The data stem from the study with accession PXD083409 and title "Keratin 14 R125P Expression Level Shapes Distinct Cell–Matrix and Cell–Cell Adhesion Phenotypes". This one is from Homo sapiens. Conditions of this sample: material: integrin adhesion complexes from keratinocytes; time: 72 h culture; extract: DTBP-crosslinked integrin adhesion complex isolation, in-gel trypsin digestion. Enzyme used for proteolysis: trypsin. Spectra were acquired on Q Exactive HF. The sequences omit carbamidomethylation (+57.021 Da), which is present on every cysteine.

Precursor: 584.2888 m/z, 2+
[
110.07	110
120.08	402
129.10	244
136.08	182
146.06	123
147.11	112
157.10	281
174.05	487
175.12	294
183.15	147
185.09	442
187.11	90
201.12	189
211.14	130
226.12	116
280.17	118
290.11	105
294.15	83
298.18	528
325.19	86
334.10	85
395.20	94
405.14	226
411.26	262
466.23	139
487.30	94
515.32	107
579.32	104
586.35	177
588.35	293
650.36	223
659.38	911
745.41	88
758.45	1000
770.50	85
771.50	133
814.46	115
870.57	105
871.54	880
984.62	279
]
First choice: AW(diox)DIAIATM(ox)K
Conf.: toss-up, 40%
Measured neutral mass: 1166.563 Da
Fragment ions: 129.10 is y1-H2O+; 147.11 is y1+; 290.11 is b2+; 294.15 is y2+; 395.20 is y3+; 405.14 is b3+; 466.23 is y4+; 515.32 is y5-CH4SO+; 579.32 is y5+; 586.35 is y6-CH4SO+; 650.36 is y6+; 814.46 is y8-CH4SO+